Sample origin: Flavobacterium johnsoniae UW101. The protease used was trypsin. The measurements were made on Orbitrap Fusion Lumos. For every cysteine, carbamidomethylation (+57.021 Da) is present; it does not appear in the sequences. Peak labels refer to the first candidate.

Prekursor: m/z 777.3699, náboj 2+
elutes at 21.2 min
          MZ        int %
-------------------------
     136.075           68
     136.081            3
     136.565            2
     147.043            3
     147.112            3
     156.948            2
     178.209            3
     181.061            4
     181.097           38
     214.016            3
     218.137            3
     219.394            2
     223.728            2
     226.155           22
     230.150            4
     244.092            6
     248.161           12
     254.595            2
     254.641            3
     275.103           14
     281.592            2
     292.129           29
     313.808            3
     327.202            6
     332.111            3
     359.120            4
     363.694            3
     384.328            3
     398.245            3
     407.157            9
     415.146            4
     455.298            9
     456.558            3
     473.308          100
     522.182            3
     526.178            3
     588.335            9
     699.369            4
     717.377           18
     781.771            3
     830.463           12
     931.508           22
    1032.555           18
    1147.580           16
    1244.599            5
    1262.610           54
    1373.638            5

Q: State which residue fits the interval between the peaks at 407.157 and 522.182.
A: A difference of 115.025 is observed; it matches aspartate (D), residue mass 115.027.

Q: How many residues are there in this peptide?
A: 13 residues long.

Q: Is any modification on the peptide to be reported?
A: None.

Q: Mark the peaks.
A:
147.112,y1
248.161,y2
473.308,y4
588.335,y5
717.377,y6
830.463,y7
931.508,y8
1032.555,y9
1147.580,y10
1262.610,y11
292.129,b2
407.157,b3
522.182,b4
230.150,y2-H2O
455.298,y4-H2O
699.369,y6-H2O
1244.599,y11-H2O
1373.638,y12-NH3
275.103,b2-NH3
226.155,int. PK
244.092,int. QD
327.202,int. PKT
332.111,int. DDT
359.120,int. QDD
136.075,imm(Y)

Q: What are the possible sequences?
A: YQDDTTIEDPKTK
Est. probability: 0.99
Competing matches: nothing close